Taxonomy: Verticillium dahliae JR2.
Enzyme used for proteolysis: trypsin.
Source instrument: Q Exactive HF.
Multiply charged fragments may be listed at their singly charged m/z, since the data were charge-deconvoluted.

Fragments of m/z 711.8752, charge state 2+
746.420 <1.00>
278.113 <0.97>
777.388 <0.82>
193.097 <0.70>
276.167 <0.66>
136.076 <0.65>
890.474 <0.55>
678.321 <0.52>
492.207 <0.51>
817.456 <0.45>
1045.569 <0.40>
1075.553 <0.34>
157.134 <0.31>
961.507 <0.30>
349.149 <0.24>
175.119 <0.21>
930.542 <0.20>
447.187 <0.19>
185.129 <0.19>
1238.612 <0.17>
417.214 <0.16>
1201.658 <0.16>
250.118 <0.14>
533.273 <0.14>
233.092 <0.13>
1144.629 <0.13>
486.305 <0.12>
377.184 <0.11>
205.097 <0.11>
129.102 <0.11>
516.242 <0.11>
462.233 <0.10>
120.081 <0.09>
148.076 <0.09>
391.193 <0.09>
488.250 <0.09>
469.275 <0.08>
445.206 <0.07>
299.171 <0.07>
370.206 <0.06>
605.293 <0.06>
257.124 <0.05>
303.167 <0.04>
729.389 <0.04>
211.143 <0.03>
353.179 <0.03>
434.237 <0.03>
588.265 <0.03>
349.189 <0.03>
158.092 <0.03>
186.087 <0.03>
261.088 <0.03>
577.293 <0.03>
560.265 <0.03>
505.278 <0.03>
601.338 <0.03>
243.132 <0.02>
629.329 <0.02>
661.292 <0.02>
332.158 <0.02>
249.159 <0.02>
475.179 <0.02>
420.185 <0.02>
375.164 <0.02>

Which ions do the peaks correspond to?
mz,ion
175.119,y1 +R
276.167,y2 +T
391.193,y3 +D
678.321,y5 +WT
777.388,y6 +V
890.474,y7 +I
961.507,y8 +A
1075.553,y9 +N
1238.612,y10 +Y
185.129,b2 +AL
462.233,b4 +YN
533.273,b5 +A
158.092,y1-17
661.292,y5-17
445.206,b4-17
516.242,b5-17
629.329,b6-17
157.134,a2
434.237,a4
505.278,a5
186.087,int. NA
250.118,int. YN-28
278.113,int. YN
299.171,int. NAI
349.149,int. YNA
136.076,immonium Y

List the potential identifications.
{"ALYNAIVWTDTR": "99%"}

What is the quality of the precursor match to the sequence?
Calc. m/z 711.8724, error +3.9 ppm.